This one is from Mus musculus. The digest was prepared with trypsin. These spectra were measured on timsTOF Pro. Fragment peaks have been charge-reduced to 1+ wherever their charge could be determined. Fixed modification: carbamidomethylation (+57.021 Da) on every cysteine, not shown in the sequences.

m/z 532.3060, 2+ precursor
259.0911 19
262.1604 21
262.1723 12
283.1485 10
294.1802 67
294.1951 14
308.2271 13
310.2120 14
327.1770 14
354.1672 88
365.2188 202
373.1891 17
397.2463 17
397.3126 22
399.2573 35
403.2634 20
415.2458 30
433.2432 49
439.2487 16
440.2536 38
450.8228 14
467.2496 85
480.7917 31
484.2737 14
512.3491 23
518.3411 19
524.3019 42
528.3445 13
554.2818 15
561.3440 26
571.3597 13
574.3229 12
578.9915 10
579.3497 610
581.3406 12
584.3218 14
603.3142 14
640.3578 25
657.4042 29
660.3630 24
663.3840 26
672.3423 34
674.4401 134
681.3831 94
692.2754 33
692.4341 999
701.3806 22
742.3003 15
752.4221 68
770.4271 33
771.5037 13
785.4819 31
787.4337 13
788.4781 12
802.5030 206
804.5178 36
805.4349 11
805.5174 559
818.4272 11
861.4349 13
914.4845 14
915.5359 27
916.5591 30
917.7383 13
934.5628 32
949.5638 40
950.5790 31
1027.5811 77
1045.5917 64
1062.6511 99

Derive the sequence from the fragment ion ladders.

With m/z 532.3060 and charge 2+, the precursor has a neutral mass of 1062.597 Da.

The y-ion series, read from the C-terminus, with a start of 19.018 (water plus a proton):
y2 294.1802: +275.1624 = maybe F + K; order not shown
y3 365.2188: +71.0386 = A
y 579.3497: +214.1309 = maybe L/I + T; order not shown
y 692.4341: +113.0844 = L/I
y 805.5174: +113.0833 = L/I
y 934.5628: +129.0454 = E
From the end of the y ladder to the whole peptide (MH+): 129.04 = E

With a proton (1.007) as the starting point, the b ladder from the N-terminus reads:
b2 259.0911: +258.0838 = perhaps E + E
b 770.4271: +511.3360 = a stretch that the mass alone does not identify
MH+ - H2O - last b ion: 275.17 = maybe F + K; order not shown

Together the steps give EELL(214.1309 Da)A(275.1624 Da), with each open stretch written as its mass. I and L are not distinguished.

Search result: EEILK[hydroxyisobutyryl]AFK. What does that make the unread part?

214.1309: K[hydroxyisobutyryl], 214.132 by calculation
275.1624: FK, 275.163 by calculation
Calculated mass 1062.596 Da; observed 1062.597 Da.

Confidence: fairly high, 90%
Fragment ions:
- b2, 259.0911
- y2, 294.1802
- b3-H2O, 354.1672
- y3, 365.2188
- internal-LK[hydroxyisobutyryl]A, 399.2573
- y6 2+, 403.2634
- internal-K[hydroxyisobutyryl]AF, 433.2432
- b4-H2O, 467.2496
- y4, 579.3497
- b5-H2O, 681.3831
- y5, 692.4341
- b6-H2O, 752.4221
- b6, 770.4271
- y6, 805.5174
- y7-H2O, 916.5591
- y7, 934.5628